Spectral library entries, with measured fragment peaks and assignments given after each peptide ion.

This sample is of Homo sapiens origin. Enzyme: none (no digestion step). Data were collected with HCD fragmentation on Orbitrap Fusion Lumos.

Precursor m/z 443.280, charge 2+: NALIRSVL
MZ 110.071 INT 3
MZ 113.071 INT 4
MZ 120.081 INT 6
MZ 123.117 INT 2
MZ 129.102 INT 6
MZ 132.102 INT 17 y(1)
MZ 133.065 INT 8
MZ 133.086 INT 3
MZ 136.076 INT 6
MZ 141.066 INT 12
MZ 143.094 INT 2
MZ 157.134 INT 4 internal AL-28
MZ 158.092 INT 52 a(2)
MZ 159.113 INT 2 internal SV-28
MZ 166.086 INT 2
MZ 178.220 INT 1
MZ 183.113 INT 2
MZ 183.149 INT 1
MZ 184.133 INT 1
MZ 185.129 INT 1 internal AL
MZ 186.087 INT 24 b(2)
MZ 187.107 INT 2 internal SV
MZ 195.113 INT 3
MZ 199.180 INT 2
MZ 201.123 INT 5
MZ 202.107 INT 2
MZ 212.139 INT 1
MZ 215.139 INT 2
MZ 216.123 INT 2
MZ 237.123 INT 6
MZ 240.134 INT 5
MZ 245.077 INT 1
MZ 250.154 INT 2
MZ 253.166 INT 4
MZ 254.150 INT 2
MZ 257.140 INT 1
MZ 265.118 INT 4
MZ 270.192 INT 2 internal IR
MZ 271.178 INT 1 a(3)
MZ 271.195 INT 4
MZ 281.161 INT 3 b(3)-18
MZ 282.144 INT 5 b(3)-17
MZ 285.135 INT 2
MZ 298.014 INT 2
MZ 299.171 INT 18 b(3)
MZ 302.166 INT 2
MZ 306.714 INT 2
MZ 311.171 INT 1
MZ 311.706 INT 2
MZ 315.215 INT 2
MZ 325.703 INT 4
MZ 335.731 INT 3
MZ 346.708 INT 6
MZ 382.105 INT 3
MZ 382.151 INT 3
MZ 383.126 INT 14
MZ 383.276 INT 2 internal LIR
MZ 391.250 INT 6
MZ 400.160 INT 4
MZ 405.243 INT 1
MZ 409.105 INT 13
MZ 415.256 INT 2
MZ 417.247 INT 1
MZ 426.132 INT 31
MZ 426.254 INT 9
MZ 428.298 INT 4
MZ 456.293 INT 3 y(4)-18
MZ 457.276 INT 2 y(4)-17
MZ 470.307 INT 3 internal LIRS
MZ 474.304 INT 24 y(4)
MZ 534.339 INT 2
MZ 541.383 INT 4
MZ 554.326 INT 2
MZ 568.358 INT 2 b(5)
MZ 569.378 INT 6 y(5)-18
MZ 579.325 INT 1
MZ 587.388 INT 93 y(5)
MZ 596.351 INT 1
MZ 612.418 INT 1
MZ 621.337 INT 2
MZ 627.394 INT 2 a(6)
MZ 637.379 INT 2 b(6)-18
MZ 638.363 INT 2 b(6)-17
MZ 640.413 INT 2
MZ 655.390 INT 7 b(6)
MZ 658.422 INT 1
MZ 678.391 INT 2
MZ 682.460 INT 1 y(6)-18
MZ 695.418 INT 3
MZ 700.472 INT 100 y(6)
MZ 709.437 INT 2
MZ 710.450 INT 1
MZ 720.404 INT 2
MZ 726.461 INT 5 a(7)
MZ 737.432 INT 2 b(7)-17
MZ 754.460 INT 5 b(7)
MZ 771.435 INT 1
MZ 771.509 INT 16 y(7)
MZ 772.397 INT 1
MZ 781.493 INT 30
Estimated confidence: high, 99%